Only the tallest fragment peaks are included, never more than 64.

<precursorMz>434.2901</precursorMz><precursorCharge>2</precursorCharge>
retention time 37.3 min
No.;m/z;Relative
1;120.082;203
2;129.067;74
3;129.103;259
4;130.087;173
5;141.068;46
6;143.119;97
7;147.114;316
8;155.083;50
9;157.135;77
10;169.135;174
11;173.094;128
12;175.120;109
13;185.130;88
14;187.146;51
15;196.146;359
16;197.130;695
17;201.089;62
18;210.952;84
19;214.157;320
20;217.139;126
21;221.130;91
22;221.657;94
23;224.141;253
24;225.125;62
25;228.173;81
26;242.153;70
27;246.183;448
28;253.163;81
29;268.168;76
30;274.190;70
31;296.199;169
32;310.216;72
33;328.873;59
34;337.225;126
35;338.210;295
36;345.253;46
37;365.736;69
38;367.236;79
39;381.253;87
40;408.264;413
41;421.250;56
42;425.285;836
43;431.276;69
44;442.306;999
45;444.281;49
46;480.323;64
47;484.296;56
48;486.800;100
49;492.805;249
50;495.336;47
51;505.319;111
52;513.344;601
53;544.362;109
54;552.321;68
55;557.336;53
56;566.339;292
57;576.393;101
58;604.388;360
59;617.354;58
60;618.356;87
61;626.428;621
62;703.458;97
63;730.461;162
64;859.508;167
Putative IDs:
1. QLLAPVVK (50%)
2. QILAPVVK (50%)
These differ only by I and L, which have the same mass.
Precursor neutral mass: 866.566 Da
Assignments, taking the likeliest candidate: 129.103 is y_1-H2O+; 130.087 is y_1-NH3+; 147.114 is y_1+; 157.135 is internal LA-CO; 169.135 is internal PV-CO; 185.130 is internal LA; 197.130 is internal PV; 214.157 is a_2+; 221.657 is y_4++; 224.141 is b_2-H2O+; 225.125 is b_2-NH3+; 228.173 is y_2-H2O+; 242.153 is b_2+; 246.183 is y_2+; 268.168 is internal APV; 296.199 is internal PVV; 337.225 is b_3-H2O+; 338.210 is b_3-NH3+; 345.253 is y_3+; 367.236 is internal APVV; 381.253 is internal LAPV; 408.264 is b_4-H2O+; 425.285 is precursor-H2O++; 442.306 is y_4+; 505.319 is b_5-H2O+; 513.344 is y_5+; 604.388 is b_6-H2O+; 626.428 is y_6+; 703.458 is b_7-H2O+

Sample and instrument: Taxon: Homo sapiens. Peptides were generated by digestion with trypsin. MS/MS fragmentation: HCD.